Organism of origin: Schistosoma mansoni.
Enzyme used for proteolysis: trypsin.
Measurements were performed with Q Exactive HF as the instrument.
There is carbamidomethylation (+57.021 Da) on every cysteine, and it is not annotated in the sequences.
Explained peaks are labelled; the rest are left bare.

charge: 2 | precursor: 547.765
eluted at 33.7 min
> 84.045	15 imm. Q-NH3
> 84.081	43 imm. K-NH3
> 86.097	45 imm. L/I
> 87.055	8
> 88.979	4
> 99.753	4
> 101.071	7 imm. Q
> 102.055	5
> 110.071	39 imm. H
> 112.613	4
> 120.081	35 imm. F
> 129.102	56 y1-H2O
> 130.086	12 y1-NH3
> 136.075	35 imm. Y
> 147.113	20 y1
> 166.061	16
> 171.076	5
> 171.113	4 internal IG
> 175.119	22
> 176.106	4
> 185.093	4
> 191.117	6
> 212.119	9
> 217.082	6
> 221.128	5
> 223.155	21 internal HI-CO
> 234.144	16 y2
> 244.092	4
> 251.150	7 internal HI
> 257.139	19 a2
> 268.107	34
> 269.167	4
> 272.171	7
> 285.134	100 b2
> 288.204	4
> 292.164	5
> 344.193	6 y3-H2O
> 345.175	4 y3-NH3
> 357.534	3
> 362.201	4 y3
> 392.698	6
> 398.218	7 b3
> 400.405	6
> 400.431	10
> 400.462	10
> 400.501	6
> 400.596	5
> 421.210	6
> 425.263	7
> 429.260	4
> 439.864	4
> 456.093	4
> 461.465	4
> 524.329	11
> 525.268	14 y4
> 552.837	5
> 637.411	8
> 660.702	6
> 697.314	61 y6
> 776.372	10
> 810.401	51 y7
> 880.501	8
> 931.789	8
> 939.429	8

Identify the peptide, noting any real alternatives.
FHIGDYQSK
Estimated confidence: near certain, 99%